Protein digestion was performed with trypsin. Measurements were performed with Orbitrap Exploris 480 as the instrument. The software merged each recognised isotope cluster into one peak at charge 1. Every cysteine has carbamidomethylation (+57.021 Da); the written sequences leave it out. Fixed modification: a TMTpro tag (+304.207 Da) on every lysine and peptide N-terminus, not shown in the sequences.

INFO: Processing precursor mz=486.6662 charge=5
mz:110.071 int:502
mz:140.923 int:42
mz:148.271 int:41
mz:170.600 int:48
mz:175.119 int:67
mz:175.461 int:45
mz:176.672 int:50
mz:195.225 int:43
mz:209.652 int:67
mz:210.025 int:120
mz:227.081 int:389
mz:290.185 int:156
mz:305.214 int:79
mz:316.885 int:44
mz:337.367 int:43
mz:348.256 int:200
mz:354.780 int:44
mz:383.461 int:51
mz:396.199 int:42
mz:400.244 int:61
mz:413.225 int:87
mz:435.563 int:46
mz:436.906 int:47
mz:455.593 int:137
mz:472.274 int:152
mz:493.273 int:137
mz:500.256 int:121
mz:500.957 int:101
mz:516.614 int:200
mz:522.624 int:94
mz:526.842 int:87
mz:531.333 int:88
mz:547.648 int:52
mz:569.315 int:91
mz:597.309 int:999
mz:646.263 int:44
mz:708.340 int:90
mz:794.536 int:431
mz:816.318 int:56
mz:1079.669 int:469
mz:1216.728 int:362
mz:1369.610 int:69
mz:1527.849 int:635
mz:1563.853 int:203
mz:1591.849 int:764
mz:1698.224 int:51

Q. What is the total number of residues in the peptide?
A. Residue count: 16.

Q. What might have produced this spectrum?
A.
* GKPTSHM(ox)NNLQPSHTR (secure)

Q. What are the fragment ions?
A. [(110.071, "immonium H"), (175.119, "y1"), (305.214, "tag ion"), (396.199, "y3-NH3"), (413.225, "y3"), (493.273, "b8+++"), (500.256, "y4"), (531.333, "b5-H2O++"), (597.309, "y5"), (708.340, "y6-NH3"), (794.536, "b2"), (1079.669, "b5"), (1216.728, "b6"), (1527.849, "b9-CH4SO"), (1563.853, "a9"), (1591.849, "b9")]